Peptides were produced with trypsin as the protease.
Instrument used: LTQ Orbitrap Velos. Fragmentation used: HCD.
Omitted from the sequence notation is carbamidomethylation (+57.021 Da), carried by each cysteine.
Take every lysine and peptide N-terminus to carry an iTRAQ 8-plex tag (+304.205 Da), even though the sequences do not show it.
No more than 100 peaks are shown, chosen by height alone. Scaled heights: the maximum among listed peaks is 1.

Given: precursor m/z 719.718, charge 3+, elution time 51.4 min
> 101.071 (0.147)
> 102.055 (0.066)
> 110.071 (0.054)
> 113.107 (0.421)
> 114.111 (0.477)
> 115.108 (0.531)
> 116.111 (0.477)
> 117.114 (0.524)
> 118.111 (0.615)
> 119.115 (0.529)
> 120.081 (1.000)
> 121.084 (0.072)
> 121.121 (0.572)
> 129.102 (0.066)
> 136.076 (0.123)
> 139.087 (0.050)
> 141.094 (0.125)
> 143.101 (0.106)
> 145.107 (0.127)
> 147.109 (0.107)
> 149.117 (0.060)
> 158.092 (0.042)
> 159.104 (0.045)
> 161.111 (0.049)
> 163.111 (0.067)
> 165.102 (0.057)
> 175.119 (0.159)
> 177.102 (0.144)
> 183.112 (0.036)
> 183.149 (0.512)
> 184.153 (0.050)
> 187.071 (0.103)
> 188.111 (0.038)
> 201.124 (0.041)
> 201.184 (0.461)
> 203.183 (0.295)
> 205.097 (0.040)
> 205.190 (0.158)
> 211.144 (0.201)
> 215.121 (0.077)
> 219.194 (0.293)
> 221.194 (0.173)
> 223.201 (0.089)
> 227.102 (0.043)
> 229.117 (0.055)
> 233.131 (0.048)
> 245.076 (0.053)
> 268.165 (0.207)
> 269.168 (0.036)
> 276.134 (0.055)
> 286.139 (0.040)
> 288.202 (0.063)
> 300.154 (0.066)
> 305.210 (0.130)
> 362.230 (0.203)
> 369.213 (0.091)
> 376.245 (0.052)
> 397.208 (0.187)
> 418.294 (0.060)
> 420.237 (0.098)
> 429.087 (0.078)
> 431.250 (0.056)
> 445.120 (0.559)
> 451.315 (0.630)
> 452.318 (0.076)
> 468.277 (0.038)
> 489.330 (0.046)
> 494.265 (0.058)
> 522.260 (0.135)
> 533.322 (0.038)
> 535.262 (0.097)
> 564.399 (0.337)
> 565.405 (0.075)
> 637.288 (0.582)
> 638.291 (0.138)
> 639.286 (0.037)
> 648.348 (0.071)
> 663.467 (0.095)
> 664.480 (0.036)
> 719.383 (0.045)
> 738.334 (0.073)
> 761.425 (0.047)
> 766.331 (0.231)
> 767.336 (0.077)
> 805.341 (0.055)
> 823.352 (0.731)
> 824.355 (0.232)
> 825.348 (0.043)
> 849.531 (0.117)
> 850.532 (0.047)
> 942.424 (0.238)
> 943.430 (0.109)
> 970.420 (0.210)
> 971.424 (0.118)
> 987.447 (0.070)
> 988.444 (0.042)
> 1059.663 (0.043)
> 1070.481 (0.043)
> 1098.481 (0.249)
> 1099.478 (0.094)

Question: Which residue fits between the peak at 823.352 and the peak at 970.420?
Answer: For a gap of 147.068, the match is phenylalanine (F), with residue mass 147.068.

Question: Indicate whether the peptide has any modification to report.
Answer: Negative.

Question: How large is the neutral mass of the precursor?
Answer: (m/z − 1.00728) × 3 = 2156.132 Da.

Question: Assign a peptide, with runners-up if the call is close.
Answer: GCDEGFQPLGEVIK
Match confidence: 99%
Alternative assignments: none

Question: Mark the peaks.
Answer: 101.071 [immonium Q]; 102.055 [immonium E]; 113.107 [reporter ion]; 114.111 [reporter ion]; 115.108 [reporter ion]; 116.111 [reporter ion]; 117.114 [reporter ion]; 118.111 [reporter ion]; 119.115 [reporter ion]; 121.121 [reporter ion]; 268.165 [int. PLG]; 269.168 [int. PLG isotope]; 286.139 [int. GEV]; 300.154 [int. LGE]; 305.210 [tag ion]; 362.230 [b1]; 397.208 [int. PLGE]; 451.315 [y1]; 452.318 [y1 isotope]; 494.265 [a2]; 522.260 [b2]; 564.399 [y2]; 565.405 [y2 isotope]; 637.288 [b3]; 638.291 [b3 isotope]; 639.286 [b3 2nd isotope]; 663.467 [y3]; 664.480 [y3 isotope]; 738.334 [a4]; 766.331 [b4]; 767.336 [b4 isotope]; 805.341 [b5-H2O]; 823.352 [b5]; 824.355 [b5 isotope]; 825.348 [b5 2nd isotope]; 849.531 [y5]; 850.532 [y5 isotope]; 942.424 [a6]; 943.430 [a6 isotope]; 970.420 [b6]; 971.424 [b6 isotope]; 1059.663 [y7]; 1070.481 [a7]; 1098.481 [b7]; 1099.478 [b7 isotope]

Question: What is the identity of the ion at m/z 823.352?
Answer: It is b5 at m/z 823.352: the first 5 residues (GCDEG), charge 1+.

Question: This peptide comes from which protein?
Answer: GRB10 interacting GYF protein 1 (Gigyf1, A0ABK0LD97, Rattus norvegicus), residues 558 to 571.

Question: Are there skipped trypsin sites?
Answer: No site was missed.